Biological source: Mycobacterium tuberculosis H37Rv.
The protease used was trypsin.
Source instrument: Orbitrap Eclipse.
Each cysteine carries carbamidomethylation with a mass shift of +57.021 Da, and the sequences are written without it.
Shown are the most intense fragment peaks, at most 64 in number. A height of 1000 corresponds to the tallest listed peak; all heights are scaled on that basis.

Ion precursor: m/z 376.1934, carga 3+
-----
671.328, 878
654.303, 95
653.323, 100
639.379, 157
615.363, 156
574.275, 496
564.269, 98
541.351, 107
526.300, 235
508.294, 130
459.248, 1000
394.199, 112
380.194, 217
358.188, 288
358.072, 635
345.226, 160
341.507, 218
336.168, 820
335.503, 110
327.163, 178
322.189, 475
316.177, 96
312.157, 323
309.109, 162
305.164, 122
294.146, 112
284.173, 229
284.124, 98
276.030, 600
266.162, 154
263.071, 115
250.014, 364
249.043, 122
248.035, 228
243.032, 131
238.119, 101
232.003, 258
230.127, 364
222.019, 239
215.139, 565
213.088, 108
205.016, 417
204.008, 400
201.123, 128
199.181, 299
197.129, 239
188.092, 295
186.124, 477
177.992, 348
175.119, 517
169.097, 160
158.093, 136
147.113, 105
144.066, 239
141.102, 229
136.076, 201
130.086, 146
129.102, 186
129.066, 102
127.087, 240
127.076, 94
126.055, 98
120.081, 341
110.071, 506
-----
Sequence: NVEIPDHFR (high, 99%)
Chemical formula: C50H75N15O15; Precursor error: +1.5 ppm; Matched intensity: 38%; Bond coverage: 5 of 8; Protein: Ribosome hibernation promotion factor (hpf, O05886); Measured neutral mass: 1125.558 Da; Residues the ladder does not order: N1-I4
Fragment ions:
ion	m/z
y3	459.25
y5	671.33
y5++	336.17
y1	175.12
Imm-H	110.07
y4	574.28
a2	186.12
y2	322.19
y3++	230.13
Imm-F	120.08
y5-H2O++	327.16
y1-NH3	158.09
y2-NH3	305.16
y5-H2O	653.32
y5-NH3	654.30